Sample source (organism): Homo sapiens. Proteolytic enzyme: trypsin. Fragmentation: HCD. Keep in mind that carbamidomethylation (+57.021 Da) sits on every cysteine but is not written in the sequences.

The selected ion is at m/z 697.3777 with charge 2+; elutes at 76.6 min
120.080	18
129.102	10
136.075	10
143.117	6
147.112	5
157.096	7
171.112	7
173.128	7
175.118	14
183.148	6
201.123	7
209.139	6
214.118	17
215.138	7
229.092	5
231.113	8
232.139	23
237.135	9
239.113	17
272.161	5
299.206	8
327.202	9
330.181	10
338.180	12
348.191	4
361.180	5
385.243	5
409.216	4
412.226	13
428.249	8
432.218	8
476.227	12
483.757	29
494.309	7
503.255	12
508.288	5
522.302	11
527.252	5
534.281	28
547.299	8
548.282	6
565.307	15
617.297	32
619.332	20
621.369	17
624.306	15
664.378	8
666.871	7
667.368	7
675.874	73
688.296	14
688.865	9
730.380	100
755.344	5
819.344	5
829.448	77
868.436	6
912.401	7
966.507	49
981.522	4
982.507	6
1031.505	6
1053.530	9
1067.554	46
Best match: [Carbamyl]-LGITHVLNAAEGR
Match confidence: near certain, 99%
Modified residues: carbamylation on the N-terminus
Molecular formula: C59H100N20O19
Calculated monoisotopic mass: 1392.7474 Da
Precursor error: -4.7 ppm
Matched intensity: 66%
Protein match: Dual specificity protein phosphatase 3 (DUSP3, P51452)
Position in protein: 54-66
Organism: Homo sapiens
Assigned peaks: 129.102 = a1 | 143.117 = internal GI-CO | 157.096 = b1 | 171.112 = internal GI | 175.118 = y1 | 209.139 = internal HV-CO | 214.118 = b2 | 215.138 = internal IT | 232.139 = y2 | 237.135 = internal HV | 239.113 = internal TH | 272.161 = internal GIT | 299.206 = a3 | 327.202 = b3 | 338.180 = internal THV | 361.180 = y3 | 409.216 = internal GITH | 428.249 = b4 | 432.218 = y4 | 483.757 = y9^2 | 503.255 = y5 | 508.288 = b10-H2O^2 | 534.281 = y10^2 | 547.299 = b5-H2O | 565.307 = b5 | 617.297 = y6 | 619.332 = y12^2 | 664.378 = b6 | 688.865 = prec-NH3^2 | 730.380 = y7 | 829.448 = y8 | 966.507 = y9 | 1067.554 = y10